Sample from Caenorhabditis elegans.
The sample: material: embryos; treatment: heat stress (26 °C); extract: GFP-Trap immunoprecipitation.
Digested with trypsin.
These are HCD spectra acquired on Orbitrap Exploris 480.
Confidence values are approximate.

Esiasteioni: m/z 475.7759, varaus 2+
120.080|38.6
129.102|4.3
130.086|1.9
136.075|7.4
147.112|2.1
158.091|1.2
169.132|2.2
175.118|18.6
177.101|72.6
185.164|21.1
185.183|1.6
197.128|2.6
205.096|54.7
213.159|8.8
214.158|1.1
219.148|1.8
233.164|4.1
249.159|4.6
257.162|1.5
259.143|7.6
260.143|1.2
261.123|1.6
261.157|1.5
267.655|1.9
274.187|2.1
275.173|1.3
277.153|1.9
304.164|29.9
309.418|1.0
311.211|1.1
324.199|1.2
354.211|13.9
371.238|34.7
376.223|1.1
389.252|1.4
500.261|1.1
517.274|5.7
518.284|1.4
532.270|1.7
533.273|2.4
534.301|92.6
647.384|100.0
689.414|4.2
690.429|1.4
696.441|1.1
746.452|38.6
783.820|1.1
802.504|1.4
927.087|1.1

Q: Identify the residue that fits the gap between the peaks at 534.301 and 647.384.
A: Between the peaks lies a gap of 113.083, matching leucine or isoleucine (L/I), for which the residue mass is 113.084.

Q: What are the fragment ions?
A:
m/z 175.12: y1 +R
m/z 274.19: y2 +V
m/z 371.24: y3 +P
m/z 534.30: y4 +Y
m/z 267.66: y4++
m/z 647.38: y5 +I
m/z 324.20: y5++
m/z 746.45: y6 +V
m/z 205.10: b2 +GF
m/z 304.16: b3 +V
m/z 158.09: y1-NH3
m/z 257.16: y2-NH3
m/z 354.21: y3-NH3
m/z 517.27: y4-NH3
m/z 259.14: y4-NH3++
m/z 177.10: a2
m/z 169.13: int(PV-CO)
m/z 185.16: int(VI-CO)
m/z 197.13: int(PV)
m/z 213.16: int(VI)
m/z 249.16: int(IY-CO)
m/z 261.12: int(YP)
m/z 277.15: int(IY)
m/z 376.22: int(VIY)
m/z 120.08: immonium F
m/z 136.08: immonium Y

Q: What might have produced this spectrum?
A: GFVIYPVR (very strong, 99%)

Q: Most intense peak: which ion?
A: The peak at m/z 647.384 comes from y5, that is, the last 5 residues (IYPVR), charge 1+.

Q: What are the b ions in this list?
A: b2 and b3.